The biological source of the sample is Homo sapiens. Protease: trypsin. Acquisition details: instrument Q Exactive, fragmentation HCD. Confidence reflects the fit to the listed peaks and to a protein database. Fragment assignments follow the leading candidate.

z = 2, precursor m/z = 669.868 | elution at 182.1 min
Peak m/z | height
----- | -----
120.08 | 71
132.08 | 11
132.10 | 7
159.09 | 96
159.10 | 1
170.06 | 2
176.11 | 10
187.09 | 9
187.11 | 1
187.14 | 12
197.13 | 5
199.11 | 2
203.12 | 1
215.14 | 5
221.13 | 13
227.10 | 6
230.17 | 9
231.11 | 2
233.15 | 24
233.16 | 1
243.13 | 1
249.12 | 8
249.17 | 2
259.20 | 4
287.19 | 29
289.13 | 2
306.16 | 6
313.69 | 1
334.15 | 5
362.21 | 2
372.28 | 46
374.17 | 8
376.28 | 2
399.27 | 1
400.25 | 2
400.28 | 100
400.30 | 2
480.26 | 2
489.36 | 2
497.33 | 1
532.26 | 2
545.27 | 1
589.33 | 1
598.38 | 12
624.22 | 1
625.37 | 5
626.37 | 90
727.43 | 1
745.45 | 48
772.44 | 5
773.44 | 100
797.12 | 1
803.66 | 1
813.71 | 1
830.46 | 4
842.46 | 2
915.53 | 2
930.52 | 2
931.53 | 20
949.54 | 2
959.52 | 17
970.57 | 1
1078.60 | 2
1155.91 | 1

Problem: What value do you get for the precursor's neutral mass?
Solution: Evaluating 2 × (m/z − 1.00728) gives 1337.721 Da.

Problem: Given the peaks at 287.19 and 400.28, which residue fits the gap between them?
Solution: The distance between the peaks is 113.09, which fits the residue mass of leucine or isoleucine (L/I), 113.08.

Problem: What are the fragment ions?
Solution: 132.10 is y1 +I, 233.15 is y2 +T, 287.19 is b1 +[TMT6plex]-G, 400.28 is b2 +I, 497.33 is b3 +P, 626.37 is b4 +E, 773.44 is b5 +F, 959.52 is b6 +W, 215.14 is y2-H2O, 362.21 is y3-H2O, 259.20 is a1, 372.28 is a2, 598.38 is a4, 745.45 is a5, 931.53 is a6, 199.11 is int. PE-CO, 221.13 is int. FT-CO, 227.10 is int. PE, 231.11 is int. FT-H2O, 249.12 is int. FT, 306.16 is int. FW-CO, 334.15 is int. FW, 374.17 is int. PEF, 120.08 is imm. F, 159.09 is imm. W, 230.17 is tag ion

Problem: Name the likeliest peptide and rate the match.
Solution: {"[TMT6plex]-GIPEFWFTI": "99%"}

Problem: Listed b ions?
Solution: b1, b2, b3, b4, b5 and b6.

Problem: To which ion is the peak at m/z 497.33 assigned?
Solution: The m/z 497.33 peak is b3, meaning the first 3 residues (GIP), charge 1+.

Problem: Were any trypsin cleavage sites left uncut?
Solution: No.

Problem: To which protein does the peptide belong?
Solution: Nucleosome assembly protein 1-like 4 (NAP1L4, Q99733), residues 158 to 166.